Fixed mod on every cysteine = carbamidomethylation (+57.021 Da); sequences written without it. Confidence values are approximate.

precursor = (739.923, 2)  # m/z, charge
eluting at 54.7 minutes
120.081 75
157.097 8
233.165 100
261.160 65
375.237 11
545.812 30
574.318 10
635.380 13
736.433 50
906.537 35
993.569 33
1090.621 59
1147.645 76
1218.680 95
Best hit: FLAGPSGLTFLSLR
ID confidence: firm
Share of listed intensity explained: 99%
Bonds covered: 8 of 13
Observed mass: 1477.831 Da
Order not fixed by the main ion series: F1-L2, G7-L8, F10-L11, S12-R14
Peaks accounted for:
120.081,imm(F)
233.165,a2
261.160,b2
375.237,y3
545.812,y10++
574.318,y11++
635.380,y5
736.433,y6
906.537,y8
993.569,y9
1090.621,y10
1147.645,y11
1218.680,y12

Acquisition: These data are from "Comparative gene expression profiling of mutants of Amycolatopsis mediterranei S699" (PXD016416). The sample under study is from Amycolatopsis mediterranei S699. The digest was prepared with trypsin. The mass spectrometer was Q Exactive.